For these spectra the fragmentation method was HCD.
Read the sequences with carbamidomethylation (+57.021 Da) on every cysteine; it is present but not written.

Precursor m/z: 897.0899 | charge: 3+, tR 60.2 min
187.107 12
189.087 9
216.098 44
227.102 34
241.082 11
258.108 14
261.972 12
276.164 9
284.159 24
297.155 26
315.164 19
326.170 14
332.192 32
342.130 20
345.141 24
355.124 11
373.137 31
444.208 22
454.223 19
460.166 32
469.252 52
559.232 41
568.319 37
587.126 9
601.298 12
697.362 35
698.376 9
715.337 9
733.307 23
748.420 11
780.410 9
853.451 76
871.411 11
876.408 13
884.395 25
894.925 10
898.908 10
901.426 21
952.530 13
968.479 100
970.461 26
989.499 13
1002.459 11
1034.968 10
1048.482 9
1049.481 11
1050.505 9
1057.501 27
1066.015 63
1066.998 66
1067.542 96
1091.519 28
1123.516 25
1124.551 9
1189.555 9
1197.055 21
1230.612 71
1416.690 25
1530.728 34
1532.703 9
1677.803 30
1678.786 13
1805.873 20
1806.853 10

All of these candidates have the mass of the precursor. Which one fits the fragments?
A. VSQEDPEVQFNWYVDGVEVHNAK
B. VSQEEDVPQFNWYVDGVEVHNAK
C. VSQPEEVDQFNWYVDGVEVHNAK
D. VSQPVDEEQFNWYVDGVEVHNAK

VSQEDPEVQFNWYVDGVEVHNAK, candidate A.

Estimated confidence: 99%
Peak labels: y9 at 968.479, y10 at 1067.542, y8 at 853.451, y11 at 1230.612, y18++ at 1066.015, y4 at 469.252, SQ internal at 216.098, b5 at 559.232, y5 at 568.319, y6 at 697.362, y13 at 1530.728, PE internal at 227.102, y3 at 332.192, SQED internal at 460.166, QED internal at 373.137, y14 at 1677.803, y18-NH3++ at 1057.501, b3-H2O at 297.155, y12 at 1416.690, b8 at 884.395, y19++ at 1123.516, SQE internal at 345.141, b4 at 444.208, EDP internal at 342.130, y15 at 1805.873, b3 at 315.164, QE internal at 258.108, PEV internal at 326.170, b2 at 187.107, PEVQF internal at 601.298, QED-H2O internal at 355.124, y15-NH3++ at 894.925, y10-NH3 at 1050.505, PEVQFN internal at 715.337